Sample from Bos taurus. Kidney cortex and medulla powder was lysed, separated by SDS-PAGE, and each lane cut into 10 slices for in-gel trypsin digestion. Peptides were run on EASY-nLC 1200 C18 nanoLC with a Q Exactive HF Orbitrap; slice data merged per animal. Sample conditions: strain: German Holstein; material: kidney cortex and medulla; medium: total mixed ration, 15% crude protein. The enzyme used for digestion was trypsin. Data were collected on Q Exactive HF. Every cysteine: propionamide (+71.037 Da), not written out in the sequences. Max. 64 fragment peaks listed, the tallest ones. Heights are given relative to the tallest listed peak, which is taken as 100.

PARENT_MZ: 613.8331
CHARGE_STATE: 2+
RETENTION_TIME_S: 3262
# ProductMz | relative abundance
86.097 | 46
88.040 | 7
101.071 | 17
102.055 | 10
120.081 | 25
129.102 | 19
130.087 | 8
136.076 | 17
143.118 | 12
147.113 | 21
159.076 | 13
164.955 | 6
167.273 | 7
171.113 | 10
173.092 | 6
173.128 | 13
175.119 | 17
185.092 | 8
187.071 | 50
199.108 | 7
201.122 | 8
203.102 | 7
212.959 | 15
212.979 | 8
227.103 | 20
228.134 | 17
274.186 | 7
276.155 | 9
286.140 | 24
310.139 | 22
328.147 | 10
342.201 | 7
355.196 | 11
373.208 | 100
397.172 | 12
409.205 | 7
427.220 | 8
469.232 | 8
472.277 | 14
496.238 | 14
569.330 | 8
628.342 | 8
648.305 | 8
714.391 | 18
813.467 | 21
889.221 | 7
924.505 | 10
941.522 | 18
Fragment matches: 147.113 y1, 276.155 y2, 373.208 y3, 472.277 y4, 813.467 y7, 941.522 y8, 187.071 b2, 286.140 b3, 129.102 y1-H2O, 130.087 y1-NH3, 355.196 y3-H2O, 924.505 y8-NH3, 397.172 b4-NH3, 496.238 b5-NH3, 88.040 a1, 159.076 a2, 143.118 internal-AV-CO, 171.113 internal-AV, 199.108 internal-PE-CO, 227.103 internal-PE, 228.134 internal-VQ, 342.201 internal-VEL, 86.097 Imm-L/I, 101.071 Imm-Q, 102.055 Imm-E
Best candidate: DAVQVELVPEK
Conf.: high, 99%
Modified residues: none
Molecular formula: C54H91N13O19
Matched intensity: 67%
Backbone bonds with an ion: 7 of 10
Protein: Sorting nexin-8 (SNX8, Q2KHV6)
Protein positions: 70-80
Precursor neutral mass: 1225.652 Da